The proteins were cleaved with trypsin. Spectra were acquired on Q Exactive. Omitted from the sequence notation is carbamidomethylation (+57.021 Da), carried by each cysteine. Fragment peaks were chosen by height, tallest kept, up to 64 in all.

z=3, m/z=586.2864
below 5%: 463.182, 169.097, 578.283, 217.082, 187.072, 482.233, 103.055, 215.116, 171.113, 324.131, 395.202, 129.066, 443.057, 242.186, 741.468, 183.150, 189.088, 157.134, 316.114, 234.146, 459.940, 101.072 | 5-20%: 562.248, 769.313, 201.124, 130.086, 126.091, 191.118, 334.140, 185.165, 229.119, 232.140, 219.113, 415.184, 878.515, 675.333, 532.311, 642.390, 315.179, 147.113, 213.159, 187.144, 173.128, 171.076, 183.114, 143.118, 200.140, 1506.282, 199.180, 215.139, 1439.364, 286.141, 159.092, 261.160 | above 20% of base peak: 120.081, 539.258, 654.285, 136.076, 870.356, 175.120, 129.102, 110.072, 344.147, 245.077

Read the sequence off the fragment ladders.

For precursor m/z 586.2864 and charge 3+: neutral mass 1755.837 Da.

y ions in order from the C-terminus, measured from water plus a proton (19.018):
y1 175.120: +156.102 = R
y2 232.140: +57.020 = G
y3 395.202: +163.062 = Y
y4 482.233: +87.031 = S
y5 539.258: +57.025 = G
y6 654.285: +115.027 = D
y7 769.313: +115.028 = D
y8 870.356: +101.043 = T
Step from the last y ion to MH+: 886.49 = a stretch that the mass alone does not identify

With a proton (1.007) as the starting point, the b ladder from the N-terminus reads:
b2 219.113: +218.106 = a gap that may be A + F (this step gives no order)
b3 334.140: +115.027 = D
b4 463.182: +129.042 = E
b5 562.248: +99.066 = V
b6 675.333: +113.085 = L/I

Between the cleavages of b 675.333 and y 870.356, by the precursor mass: 212.16 = a gap that may be L/I + V (this step gives no order)

These steps get as far as {218.106}DEVL{212.16}TDDGSYGR, leaving the gaps open. Mass does not tell L from I, so L stands for either.

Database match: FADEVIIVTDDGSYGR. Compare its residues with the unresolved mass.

- FA: calculated 218.106, observed 218.106
- IV: calculated 212.152, observed 212.16
Total: 1755.832 Da calculated, 1755.837 Da from the precursor.

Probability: 99%
Identified fragments:
| m/z | ion |
|---|---|
| 175.120 | y1 |
| 232.140 | y2 |
| 395.202 | y3 |
| 482.233 | y4 |
| 539.258 | y5 |
| 654.285 | y6 |
| 769.313 | y7 |
| 870.356 | y8 |
| 219.113 | b2 |
| 334.140 | b3 |
| 463.182 | b4 |
| 562.248 | b5 |
| 675.333 | b6 |
| 215.116 | y2-NH3 |
| 191.118 | a2 |
| 173.128 | internal-VT-CO |
| 183.114 | internal-VT-H2O |
| 185.165 | internal-VI-CO |
| 187.072 | internal-AD |
| 189.088 | internal-TD-CO |
| 201.124 | internal-VT |
| 213.159 | internal-VI |
| 217.082 | internal-TD |
| 229.119 | internal-EV |
| 245.077 | internal-DE |
| 316.114 | internal-ADE |
| 344.147 | internal-DEV |
| 415.184 | internal-ADEV |
| 120.081 | Imm-F |
| 136.076 | Imm-Y |